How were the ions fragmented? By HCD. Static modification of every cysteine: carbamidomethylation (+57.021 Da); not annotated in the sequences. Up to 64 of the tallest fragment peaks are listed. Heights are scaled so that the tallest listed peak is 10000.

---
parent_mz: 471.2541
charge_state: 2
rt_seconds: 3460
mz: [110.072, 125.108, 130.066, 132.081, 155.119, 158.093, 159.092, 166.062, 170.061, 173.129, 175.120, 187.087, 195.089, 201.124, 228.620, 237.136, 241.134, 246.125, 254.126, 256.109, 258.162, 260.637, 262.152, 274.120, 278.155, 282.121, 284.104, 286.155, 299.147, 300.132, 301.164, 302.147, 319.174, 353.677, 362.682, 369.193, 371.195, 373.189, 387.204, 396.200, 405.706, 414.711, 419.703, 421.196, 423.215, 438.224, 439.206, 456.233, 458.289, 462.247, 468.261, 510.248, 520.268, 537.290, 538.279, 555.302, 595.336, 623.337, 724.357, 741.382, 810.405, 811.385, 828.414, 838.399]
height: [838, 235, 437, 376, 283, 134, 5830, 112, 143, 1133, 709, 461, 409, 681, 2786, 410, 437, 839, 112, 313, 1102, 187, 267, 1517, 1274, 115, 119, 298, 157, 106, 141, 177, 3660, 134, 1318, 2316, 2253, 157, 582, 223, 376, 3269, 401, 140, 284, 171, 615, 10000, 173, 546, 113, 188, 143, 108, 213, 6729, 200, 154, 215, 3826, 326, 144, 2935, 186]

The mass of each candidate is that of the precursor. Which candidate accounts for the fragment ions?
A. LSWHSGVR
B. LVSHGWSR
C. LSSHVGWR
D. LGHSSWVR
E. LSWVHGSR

E (LSWVHGSR). The counts of b and y ions that match are 9 for A, 4 for B, 6 for C, 3 for D and 14 for E.

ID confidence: 0.99
Identified fragments: 175.120 -> y1, 262.152 -> y2, 319.174 -> y3, 456.233 -> y4, 228.620 -> y4++, 555.302 -> y5, 278.155 -> y5++, 741.382 -> y6, 371.195 -> y6++, 828.414 -> y7, 414.711 -> y7++, 201.124 -> b2, 387.204 -> b3, 623.337 -> b5, 158.093 -> y1-NH3, 301.164 -> y3-H2O, 302.147 -> y3-NH3, 438.224 -> y4-H2O, 439.206 -> y4-NH3, 537.290 -> y5-H2O, 538.279 -> y5-NH3, 724.357 -> y6-NH3, 362.682 -> y6-NH3++, 810.405 -> y7-H2O, 811.385 -> y7-NH3, 405.706 -> y7-H2O++, 369.193 -> b3-H2O, 468.261 -> b4-H2O, 173.129 -> a2, 595.336 -> a5, 462.247 -> p-H2O++, 195.089 -> HG internal, 237.136 -> VH internal, 246.125 -> SW-CO internal, 256.109 -> SW-H2O internal, 258.162 -> WV-CO internal, 274.120 -> SW internal, 282.121 -> HGS internal, 286.155 -> WV internal, 373.189 -> SWV internal, 423.215 -> WVH internal, 510.248 -> SWVH internal, 110.072 -> imm. H, 159.092 -> imm. W